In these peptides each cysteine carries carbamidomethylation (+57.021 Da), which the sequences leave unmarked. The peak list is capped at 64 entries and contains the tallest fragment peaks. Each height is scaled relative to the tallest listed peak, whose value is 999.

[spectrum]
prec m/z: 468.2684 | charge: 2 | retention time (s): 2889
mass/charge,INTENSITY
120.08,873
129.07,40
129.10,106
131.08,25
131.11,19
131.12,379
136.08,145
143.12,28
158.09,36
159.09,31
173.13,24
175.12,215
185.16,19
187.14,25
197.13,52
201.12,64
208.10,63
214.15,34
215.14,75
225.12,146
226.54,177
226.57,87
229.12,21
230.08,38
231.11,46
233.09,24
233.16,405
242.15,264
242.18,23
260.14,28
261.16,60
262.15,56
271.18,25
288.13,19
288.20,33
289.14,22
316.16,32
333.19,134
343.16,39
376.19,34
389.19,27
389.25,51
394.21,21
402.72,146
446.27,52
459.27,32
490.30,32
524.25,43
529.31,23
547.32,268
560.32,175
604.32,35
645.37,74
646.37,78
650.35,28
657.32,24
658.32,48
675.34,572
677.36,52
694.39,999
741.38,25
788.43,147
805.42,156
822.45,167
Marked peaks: 175.12: y1 +R; 288.20: y2 +I; 389.25: y3 +T; 490.30: y4 +T; 547.32: y5 +G; 694.39: y6 +F; 822.45: y7 +Q; 242.15: b2 +IQ; 158.09: y1-NH3; 271.18: y2-NH3; 529.31: y5-H2O; 677.36: y6-NH3; 805.42: y7-NH3; 402.72: y7-H2O^2+; 225.12: b2-NH3; 214.15: a2; 459.27: precursor-H2O^2+; 187.14: int TI-CO; 197.13: int TI-H2O; 215.14: int TI; 120.08: F immonium
Peptide call: IQFGTTIR - 50%; alternatively IQFGTTLR - 50%
Neutral mass: 934.522 Da

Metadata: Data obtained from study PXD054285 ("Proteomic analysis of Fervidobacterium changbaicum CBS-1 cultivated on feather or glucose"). Sample from Fervidobacterium changbaicum. Recorded for this sample: strain: CBS-1; genome: CP026721. enzyme=trypsin. For these measurements the instrument was Orbitrap Exploris 480.